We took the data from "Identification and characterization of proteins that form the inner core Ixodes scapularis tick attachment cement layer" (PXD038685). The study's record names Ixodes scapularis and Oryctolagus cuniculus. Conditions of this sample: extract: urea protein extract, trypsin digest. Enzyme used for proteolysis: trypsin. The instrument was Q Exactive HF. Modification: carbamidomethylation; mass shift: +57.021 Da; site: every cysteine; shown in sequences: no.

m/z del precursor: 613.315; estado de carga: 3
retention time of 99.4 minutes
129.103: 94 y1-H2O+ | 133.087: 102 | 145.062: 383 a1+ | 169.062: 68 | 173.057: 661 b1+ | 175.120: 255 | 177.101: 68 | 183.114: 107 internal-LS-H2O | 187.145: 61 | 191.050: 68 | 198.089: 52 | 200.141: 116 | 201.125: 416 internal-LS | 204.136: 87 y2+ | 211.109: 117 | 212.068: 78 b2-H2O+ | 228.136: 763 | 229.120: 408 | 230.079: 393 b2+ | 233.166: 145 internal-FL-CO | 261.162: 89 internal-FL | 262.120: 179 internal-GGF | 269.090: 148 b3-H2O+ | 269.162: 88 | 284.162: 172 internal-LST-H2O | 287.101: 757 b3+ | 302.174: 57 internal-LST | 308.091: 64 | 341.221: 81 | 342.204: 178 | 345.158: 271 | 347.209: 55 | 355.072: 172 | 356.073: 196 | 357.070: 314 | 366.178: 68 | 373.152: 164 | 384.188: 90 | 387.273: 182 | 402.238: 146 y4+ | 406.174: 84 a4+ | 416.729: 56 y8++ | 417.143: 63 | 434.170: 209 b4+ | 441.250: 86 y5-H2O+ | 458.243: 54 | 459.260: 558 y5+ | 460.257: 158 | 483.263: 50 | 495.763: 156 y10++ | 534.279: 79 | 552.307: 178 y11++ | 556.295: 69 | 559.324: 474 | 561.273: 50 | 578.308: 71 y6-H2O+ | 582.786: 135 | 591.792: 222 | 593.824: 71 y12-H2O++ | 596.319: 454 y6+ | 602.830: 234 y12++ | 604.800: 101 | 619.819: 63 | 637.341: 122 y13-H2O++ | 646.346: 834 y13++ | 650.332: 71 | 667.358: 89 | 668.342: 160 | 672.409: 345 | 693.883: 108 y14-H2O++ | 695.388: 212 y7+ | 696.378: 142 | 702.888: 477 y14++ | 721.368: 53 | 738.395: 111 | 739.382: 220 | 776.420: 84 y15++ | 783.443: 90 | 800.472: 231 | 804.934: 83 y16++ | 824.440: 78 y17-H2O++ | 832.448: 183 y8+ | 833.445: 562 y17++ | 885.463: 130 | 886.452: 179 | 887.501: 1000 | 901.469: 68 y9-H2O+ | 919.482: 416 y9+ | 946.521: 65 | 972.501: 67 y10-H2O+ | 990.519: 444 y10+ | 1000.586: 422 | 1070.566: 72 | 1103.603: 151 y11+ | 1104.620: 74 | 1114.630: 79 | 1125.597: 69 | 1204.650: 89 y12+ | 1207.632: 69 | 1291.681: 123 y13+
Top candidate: (carb)-EGGFLSTLASHVHGPTGK
Estimated confidence: high, 90%
Also possible: none in contention
Mods: carbamylation on the N-terminus | Molecular formula: C80H124N24O26 | Monoisotopic mass: 1836.9119 Da | Explained intensity: 53% | Backbone bonds with an ion: 15 of 17 | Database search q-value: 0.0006